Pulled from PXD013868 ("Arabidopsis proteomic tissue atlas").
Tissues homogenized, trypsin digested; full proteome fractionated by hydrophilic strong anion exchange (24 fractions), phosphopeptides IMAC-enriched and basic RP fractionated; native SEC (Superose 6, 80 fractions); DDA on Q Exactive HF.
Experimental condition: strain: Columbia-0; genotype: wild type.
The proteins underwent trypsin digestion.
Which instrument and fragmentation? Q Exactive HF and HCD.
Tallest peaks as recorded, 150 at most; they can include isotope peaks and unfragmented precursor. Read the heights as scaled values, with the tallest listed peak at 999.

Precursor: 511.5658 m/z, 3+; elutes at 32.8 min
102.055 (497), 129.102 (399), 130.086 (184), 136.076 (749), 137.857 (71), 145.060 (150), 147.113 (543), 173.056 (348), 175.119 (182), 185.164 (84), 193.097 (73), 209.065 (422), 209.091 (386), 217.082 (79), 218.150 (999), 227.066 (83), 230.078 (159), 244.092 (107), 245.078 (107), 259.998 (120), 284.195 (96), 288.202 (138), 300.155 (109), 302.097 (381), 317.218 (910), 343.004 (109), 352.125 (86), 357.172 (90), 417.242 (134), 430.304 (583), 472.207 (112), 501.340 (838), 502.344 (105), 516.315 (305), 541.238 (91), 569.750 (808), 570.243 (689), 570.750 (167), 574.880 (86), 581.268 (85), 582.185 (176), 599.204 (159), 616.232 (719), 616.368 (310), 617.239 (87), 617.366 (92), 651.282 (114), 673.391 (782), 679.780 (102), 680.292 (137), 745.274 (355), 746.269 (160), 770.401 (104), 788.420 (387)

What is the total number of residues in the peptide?
A total of 14 residues.

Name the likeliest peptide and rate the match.
NDRDDEDGDALVAK
Estimated confidence: 0.99

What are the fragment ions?
102.055 E immonium, 129.102 y1-18, 130.086 y1-17, 145.060 internal-DG-28, 147.113 y1, 173.056 internal-DG, 217.082 internal-DE-28, 218.150 y2, 227.066 internal-DE-18, 230.078 b2, 244.092 internal-GDA, 245.078 internal-DE, 300.155 internal-DAL, 302.097 internal-EDG, 317.218 y3, 430.304 y4, 501.340 y5, 502.344 y5 isotope, 599.204 b5-17, 616.232 b5, 616.368 y6, 617.239 b5 isotope, 617.366 y6 isotope, 673.391 y7, 745.274 b6, 770.401 y8-18, 788.420 y8

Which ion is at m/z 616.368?
m/z 616.368 = y6; the last 6 residues (DALVAK), charge 1+.

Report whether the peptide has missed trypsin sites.
The chain stayed uncut after R3, which makes 1.

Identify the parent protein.
Methionine gamma-lyase (MGL, Q9SGU9), residues 19 to 32; the same sequence is also encoded elsewhere (other genes: 1).

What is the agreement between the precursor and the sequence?
The mass error is +0.3 ppm, as the calculated m/z is 511.5656.